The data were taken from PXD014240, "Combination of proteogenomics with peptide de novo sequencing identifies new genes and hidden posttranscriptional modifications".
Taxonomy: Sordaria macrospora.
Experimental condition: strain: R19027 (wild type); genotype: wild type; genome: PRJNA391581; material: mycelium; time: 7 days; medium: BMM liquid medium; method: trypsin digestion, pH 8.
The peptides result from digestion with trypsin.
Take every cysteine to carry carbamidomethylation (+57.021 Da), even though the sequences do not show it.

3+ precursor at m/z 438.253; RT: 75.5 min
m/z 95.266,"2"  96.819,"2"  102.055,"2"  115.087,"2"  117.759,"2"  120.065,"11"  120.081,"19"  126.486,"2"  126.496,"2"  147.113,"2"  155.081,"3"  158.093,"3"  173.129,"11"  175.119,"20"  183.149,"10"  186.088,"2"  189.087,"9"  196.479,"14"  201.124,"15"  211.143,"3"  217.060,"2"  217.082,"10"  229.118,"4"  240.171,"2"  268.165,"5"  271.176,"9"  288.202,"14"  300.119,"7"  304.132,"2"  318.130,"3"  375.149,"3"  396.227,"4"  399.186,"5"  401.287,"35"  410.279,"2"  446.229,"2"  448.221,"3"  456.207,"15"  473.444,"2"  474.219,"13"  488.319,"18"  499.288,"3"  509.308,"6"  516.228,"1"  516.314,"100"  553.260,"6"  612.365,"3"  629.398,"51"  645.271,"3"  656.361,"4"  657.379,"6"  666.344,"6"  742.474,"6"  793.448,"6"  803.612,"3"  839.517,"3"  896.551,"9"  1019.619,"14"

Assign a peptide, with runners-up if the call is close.
#1 SETVGPLIDILR [very strong, 99%]

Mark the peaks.
102.055: Imm-E
155.081: int GP
158.093: y(1)-NH3
173.129: int TV-CO
175.119: y(1)
183.149: int PL-CO
189.087: a(2)
201.124: int TV
211.143: int PL
217.082: b(2)
229.118: int ID
268.165: int GPL
271.176: y(2)-NH3
288.202: y(2)
300.119: b(3)-H2O
318.130: b(3)
399.186: b(4)-H2O
401.287: y(3)
456.207: b(5)-H2O
474.219: b(5)
499.288: y(4)-NH3
516.314: y(4)
553.260: b(6)-H2O
612.365: y(5)-NH3
629.398: y(5)
666.344: b(7)-H2O
742.474: y(6)
896.551: y(8)

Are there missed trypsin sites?
No missed cleavages.